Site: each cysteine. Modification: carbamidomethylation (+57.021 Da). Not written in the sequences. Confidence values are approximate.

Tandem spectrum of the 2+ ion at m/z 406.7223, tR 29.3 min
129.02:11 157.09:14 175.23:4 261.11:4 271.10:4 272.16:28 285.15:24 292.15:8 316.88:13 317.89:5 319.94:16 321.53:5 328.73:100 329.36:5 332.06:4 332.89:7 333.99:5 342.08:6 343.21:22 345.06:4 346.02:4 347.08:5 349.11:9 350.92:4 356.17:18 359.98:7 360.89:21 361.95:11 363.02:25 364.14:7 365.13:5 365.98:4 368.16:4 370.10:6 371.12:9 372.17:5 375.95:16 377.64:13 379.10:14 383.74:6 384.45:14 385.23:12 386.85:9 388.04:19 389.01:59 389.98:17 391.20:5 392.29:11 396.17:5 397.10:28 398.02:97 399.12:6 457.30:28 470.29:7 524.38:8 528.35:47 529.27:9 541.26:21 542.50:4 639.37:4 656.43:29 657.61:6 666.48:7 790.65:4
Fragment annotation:
a2	129.02
b2	157.09
y1	175.23
y2	272.16
b3	285.15
y6(2+)	328.73
y3	343.21
b4	356.17
precursor-H2O(2+)	398.02
y4	457.30
b5	470.29
y5	528.35
y5 13C	529.27
b6	541.26
y6-NH3	639.37
y6	656.43
y6 13C	657.61
Best candidate: GVQANAPR - very high, 99%
Theoretical neutral mass: 811.4300 Da | Precursor mass error: -0.0 ppm | Backbone bonds with an ion: 6 of 7 | Protein match: Iron ABC transporter, periplasmic iron-binding protein (MXAN_0770, Q1DE87) | Neutral mass: 811.430 Da

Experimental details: The sample was sourced from Myxococcus xanthus DK 1622. Digestion of the proteins employed trypsin. Instrument: LTQ Orbitrap Velos (fragmentation by CID). Fragment tolerance: 0.5 m/z.